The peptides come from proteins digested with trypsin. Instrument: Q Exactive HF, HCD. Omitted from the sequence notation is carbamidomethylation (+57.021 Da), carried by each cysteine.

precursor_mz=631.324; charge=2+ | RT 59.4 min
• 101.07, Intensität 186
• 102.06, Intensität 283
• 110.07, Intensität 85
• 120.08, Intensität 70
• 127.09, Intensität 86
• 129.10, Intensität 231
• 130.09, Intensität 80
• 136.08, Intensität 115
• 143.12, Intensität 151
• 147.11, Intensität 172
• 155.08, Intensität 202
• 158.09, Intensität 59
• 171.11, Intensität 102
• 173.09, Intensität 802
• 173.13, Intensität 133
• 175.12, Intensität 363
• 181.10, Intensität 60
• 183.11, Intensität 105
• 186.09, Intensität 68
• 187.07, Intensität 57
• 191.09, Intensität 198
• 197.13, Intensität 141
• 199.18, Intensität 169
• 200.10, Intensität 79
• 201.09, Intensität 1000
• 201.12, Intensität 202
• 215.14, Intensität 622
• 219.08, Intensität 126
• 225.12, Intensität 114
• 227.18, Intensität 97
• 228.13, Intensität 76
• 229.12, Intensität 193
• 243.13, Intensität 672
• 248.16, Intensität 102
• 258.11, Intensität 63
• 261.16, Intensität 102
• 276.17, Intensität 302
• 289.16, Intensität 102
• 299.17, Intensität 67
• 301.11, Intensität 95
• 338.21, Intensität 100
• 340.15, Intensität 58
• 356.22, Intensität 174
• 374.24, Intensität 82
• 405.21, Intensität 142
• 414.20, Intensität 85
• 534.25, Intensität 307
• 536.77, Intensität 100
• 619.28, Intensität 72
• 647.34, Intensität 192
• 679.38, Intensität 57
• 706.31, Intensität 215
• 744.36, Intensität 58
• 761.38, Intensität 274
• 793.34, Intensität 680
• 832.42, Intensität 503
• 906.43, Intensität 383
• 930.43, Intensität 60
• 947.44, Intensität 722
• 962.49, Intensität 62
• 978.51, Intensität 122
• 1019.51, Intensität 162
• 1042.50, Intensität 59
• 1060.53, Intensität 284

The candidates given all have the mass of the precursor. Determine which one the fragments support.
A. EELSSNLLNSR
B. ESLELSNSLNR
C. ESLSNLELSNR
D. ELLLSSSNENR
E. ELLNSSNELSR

Candidate D.

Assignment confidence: confident
Peak identities:
102.06	a1+
158.09	y1-NH3+
175.12	y1+
215.14	a2+
225.12	b2-H2O+
243.13	b2+
289.16	y2+
338.21	b3-H2O+
356.22	b3+
619.28	y5+
706.31	y6+
793.34	y7+
906.43	y8+
1019.51	y9+
Another precursor seems to contribute: AEIDANIEETR/2 at m/z 630.81, with b2+ 201.09, y2+ 276.17, y3+ 405.21, y4+ 534.25, y5+ 647.34, y6+ 761.38, y7+ 832.42, y8+ 947.44, y9+ 1060.53